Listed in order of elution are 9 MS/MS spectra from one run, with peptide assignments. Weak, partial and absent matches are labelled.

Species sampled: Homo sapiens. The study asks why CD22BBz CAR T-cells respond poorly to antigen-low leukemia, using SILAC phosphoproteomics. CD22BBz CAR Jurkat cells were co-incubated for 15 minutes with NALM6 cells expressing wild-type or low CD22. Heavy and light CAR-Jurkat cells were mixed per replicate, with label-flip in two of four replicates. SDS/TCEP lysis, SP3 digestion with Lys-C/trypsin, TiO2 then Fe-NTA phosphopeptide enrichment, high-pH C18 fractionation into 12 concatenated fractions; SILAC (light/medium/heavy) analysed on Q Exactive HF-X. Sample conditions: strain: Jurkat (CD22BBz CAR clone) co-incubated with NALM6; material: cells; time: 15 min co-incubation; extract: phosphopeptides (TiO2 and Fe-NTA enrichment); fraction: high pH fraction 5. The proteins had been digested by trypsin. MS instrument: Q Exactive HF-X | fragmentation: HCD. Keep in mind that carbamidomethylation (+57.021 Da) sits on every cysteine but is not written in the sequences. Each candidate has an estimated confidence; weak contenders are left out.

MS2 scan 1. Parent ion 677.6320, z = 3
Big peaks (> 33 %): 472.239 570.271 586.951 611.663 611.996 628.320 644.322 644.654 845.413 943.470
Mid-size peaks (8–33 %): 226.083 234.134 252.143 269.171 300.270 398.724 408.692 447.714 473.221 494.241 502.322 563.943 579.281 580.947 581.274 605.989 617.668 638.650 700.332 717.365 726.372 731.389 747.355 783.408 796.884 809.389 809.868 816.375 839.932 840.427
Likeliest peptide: SSS(ph)PCR(+6)TPEPDNDAHLR(+6) (0.50); S(ph)SSPCR(+6)TPEPDNDAHLR(+6) (0.20); SS(ph)SPCR(+6)TPEPDNDAHLR(+6) (0.20)
Positional isomers that this scan does not fully resolve.
Fragment annotation (top candidate): 472.239: y8²⁺ | 502.322: y4 | 563.943: y14³⁺ | 731.389: y6 | 747.355: internal-PCR(+6)TPE | 796.884: y13²⁺ | 845.413: y14²⁺ | 943.470: y8

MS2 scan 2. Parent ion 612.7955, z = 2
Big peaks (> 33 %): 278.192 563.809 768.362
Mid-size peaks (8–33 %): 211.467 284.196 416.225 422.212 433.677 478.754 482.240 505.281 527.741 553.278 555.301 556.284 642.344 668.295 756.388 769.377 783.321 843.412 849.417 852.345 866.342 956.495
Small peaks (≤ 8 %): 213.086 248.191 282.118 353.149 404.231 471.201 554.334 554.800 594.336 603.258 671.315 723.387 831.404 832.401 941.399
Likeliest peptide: GLLSNHTGS(ph)PR(+6) (0.99)
Explained intensity: 57%
Cleavages seen: 5 of 10
Fragment annotation: 278.192: y2 | 284.196: b3 | 404.231: y4-H3PO4 | 422.212: y8-H3PO4²⁺ | 471.201: y8²⁺ | 478.754: y9-H3PO4²⁺ | 505.281: y5-H3PO4 | 527.741: y9²⁺ | 563.809: parent-H3PO4²⁺ | 603.258: y5 | 642.344: y6-H3PO4 | 723.387: b7 | 756.388: y7-H3PO4 | 843.412: y8-H3PO4 | 849.417: b9-H3PO4 | 941.399: y8 | 956.495: y9-H3PO4

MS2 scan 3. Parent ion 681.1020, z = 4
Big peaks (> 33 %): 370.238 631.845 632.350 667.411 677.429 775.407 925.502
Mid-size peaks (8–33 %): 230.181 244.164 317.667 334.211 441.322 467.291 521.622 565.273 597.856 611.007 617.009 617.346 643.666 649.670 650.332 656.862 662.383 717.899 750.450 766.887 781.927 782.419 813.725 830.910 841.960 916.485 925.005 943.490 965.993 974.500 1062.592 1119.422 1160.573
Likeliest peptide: K(+4)PAS(ph)PPLPATQQEK(+4)PSQT(ph)PEAGR(+6)K(+4) (0.80); K(+4)PAS(ph)PPLPATQQEK(+4)PS(ph)QTPEAGR(+6)K(+4) (0.05)
Positional isomers that this scan does not fully resolve.
Fragment annotation (top candidate): 230.181: b2 | 334.211: y6²⁺ | 370.238: b4-H3PO4 | 441.322: y4 | 467.291: b5-H3PO4 | 565.273: b5 | 597.856: y11-H3PO4²⁺ | 649.670: y17³⁺ | 662.383: y12-H3PO4²⁺ | 667.411: y6 | 677.429: b7-H3PO4 | 750.450: y7-H3PO4 | 766.887: y13-NH3²⁺ | 775.407: b7 | 830.910: y14-NH3²⁺ | 925.005: y17-H3PO4²⁺ | 925.502: y17-H3PO4²⁺ M+1 | 943.490: b9 | 1062.592: y10-H3PO4 | 1160.573: y10

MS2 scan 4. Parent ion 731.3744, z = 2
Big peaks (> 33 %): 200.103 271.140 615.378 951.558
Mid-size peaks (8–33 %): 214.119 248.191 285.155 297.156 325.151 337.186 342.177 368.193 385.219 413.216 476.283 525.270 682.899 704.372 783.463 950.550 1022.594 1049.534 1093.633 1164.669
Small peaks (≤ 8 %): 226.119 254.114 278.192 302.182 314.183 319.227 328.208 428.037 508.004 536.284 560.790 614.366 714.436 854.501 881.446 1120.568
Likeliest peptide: AQAAAPAS(ph)VPAQAPK(+4) (0.99)
Explained intensity: 80%
Cleavages seen: 8 of 14
Fragment annotation: 200.103: b2 | 214.119: internal-AAA | 248.191: y2 | 254.114: b3-NH3 | 271.140: b3 | 297.156: internal-PAQ | 314.183: a4 | 319.227: y3 | 325.151: b4-NH3 | 342.177: b4 | 368.193: internal-PAQA | 385.219: a5 | 413.216: b5 | 476.283: y10-H3PO4²⁺ | 525.270: y10²⁺ | 560.790: y11²⁺ | 615.378: y6 | 783.463: y8-H3PO4 | 854.501: y9-H3PO4 | 881.446: y8 | 951.558: y10-H3PO4 | 1022.594: y11-H3PO4 | 1049.534: y10 | 1093.633: y12-H3PO4 | 1120.568: y11 | 1164.669: y13-H3PO4

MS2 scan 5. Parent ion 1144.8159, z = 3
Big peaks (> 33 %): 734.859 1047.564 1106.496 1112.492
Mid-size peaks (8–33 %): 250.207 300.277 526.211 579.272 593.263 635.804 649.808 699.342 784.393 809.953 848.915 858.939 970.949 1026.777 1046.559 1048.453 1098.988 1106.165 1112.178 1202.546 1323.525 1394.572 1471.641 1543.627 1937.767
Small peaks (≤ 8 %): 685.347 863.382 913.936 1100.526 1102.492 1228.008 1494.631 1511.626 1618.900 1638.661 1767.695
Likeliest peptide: LEQLAT(ph)CPLCGGS(ph)FEDPVLLACEHSFCR(+6) (0.20); LEQLAT(ph)CPLCGGSFEDPVLLACEHS(ph)FCR(+6) (0.05); LEQLATCPLCGGS(ph)FEDPVLLACEHS(ph)FCR(+6) (0.05)
Positional isomers that this scan does not fully resolve.
Fragment annotation (top candidate): 593.263: y9²⁺ | 649.808: y10²⁺ | 699.342: y11²⁺ | 1106.496: b9 | 1937.767: b17-H3PO4

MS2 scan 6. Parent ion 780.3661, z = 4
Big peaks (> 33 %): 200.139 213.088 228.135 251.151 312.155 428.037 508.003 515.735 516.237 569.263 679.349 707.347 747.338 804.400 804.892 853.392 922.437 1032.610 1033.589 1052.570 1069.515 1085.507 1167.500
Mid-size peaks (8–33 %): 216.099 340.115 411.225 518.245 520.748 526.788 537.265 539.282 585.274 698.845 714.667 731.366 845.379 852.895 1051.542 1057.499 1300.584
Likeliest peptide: NLLHADSNGYTNLPDVVQPSHS(ph)PTENSK(+4) (0.75); NLLHADSNGYTNLPDVVQPS(ph)HSPTENSK(+4) (0.10); NLLHADSNGYTNLPDVVQPSHSPTENS(ph)K(+4) (0.05)
Positional isomers that this scan does not fully resolve.
Fragment annotation (top candidate): 200.139: a2 | 213.088: internal-PD | 216.099: internal-TN | 228.135: b2 | 251.151: internal-LH | 312.155: internal-PDV | 411.225: internal-PDVV | 539.282: internal-PDVVQ | 569.263: y15³⁺ | 585.274: b11-NH3²⁺ | 679.349: y6 | 707.347: b13²⁺ | 747.338: y13²⁺ | 804.400: y15-H3PO4²⁺ | 853.392: y15²⁺ | 922.437: b9 | 1069.515: y10-H3PO4 | 1085.507: b10 | 1167.500: y10 | 1300.584: b12

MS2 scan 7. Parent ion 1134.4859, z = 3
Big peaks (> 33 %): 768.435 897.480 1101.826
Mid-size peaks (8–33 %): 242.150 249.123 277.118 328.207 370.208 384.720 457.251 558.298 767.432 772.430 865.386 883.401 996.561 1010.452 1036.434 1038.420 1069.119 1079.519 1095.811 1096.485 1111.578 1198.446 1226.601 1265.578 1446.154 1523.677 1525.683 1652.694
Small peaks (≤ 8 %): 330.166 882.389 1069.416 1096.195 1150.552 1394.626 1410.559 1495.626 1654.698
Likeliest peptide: S(ph)STHGEAAAETDSR(+6)PADEDMWDETELGLYK(+4) (0.30)
Fragment annotation: 865.386: y14-H2O²⁺ | 1101.826: parent-H3PO4³⁺ | 1410.559: b26-H3PO4²⁺ | 1446.154: y26-H2O²⁺ | 1495.626: b28-H3PO4²⁺ | 1523.677: y27²⁺ | 1654.698: b16

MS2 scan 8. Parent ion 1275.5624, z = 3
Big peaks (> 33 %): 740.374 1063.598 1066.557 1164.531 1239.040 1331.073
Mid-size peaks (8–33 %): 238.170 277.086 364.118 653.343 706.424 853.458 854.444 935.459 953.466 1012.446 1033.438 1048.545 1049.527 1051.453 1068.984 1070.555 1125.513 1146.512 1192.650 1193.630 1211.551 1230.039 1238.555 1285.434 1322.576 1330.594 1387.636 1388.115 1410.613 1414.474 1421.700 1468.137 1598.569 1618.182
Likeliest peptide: LPQSGSQS(ph)SVIPSPPEDDEEEDNDEPLLSGSGDVSK(+4) (0.30); LPQS(ph)GSQSSVIPSPPEDDEEEDNDEPLLSGSGDVSK(+4) (0.30); LPQSGS(ph)QSSVIPSPPEDDEEEDNDEPLLSGSGDVSK(+4) (0.30)
Positional isomers that this scan does not fully resolve.
Fragment annotation (top candidate): 238.170: y2 | 653.343: y7 | 740.374: y8 | 853.458: y9 | 953.466: b10-H3PO4 | 1033.438: b10-H2O | 1051.453: b10 | 1063.598: y11 | 1066.557: b11-H3PO4 | 1146.512: b11-H2O | 1164.531: b11 | 1192.650: y12 | 1230.039: y23-H2O²⁺ | 1239.040: y23²⁺ | 1322.576: y25-NH3²⁺ | 1330.594: b13-H2O | 1331.073: y25²⁺ | 1387.636: y26²⁺ | 1421.700: y14

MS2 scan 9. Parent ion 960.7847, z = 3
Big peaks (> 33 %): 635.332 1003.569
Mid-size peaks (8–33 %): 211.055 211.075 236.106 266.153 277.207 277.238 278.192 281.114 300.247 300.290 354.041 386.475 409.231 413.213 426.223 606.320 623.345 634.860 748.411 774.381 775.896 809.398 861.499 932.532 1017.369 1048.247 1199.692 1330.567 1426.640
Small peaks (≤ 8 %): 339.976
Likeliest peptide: LQGNPLGEAS(ph)PDAPSS(ph)PVAALIPEMPR(+6) (0.85)
Explained intensity: 66%
Cleavages seen: 11 of 26
Fragment annotation: 278.192: y2 | 409.231: y3 | 413.213: b4 | 606.320: b6-NH3 | 623.345: b6 | 634.860: y12-H3PO4²⁺ | 635.332: y5 | 748.411: y6 | 775.896: y14²⁺ | 861.499: y7 | 932.532: y8 | 1003.569: y9 | 1199.692: y11 | 1330.567: b13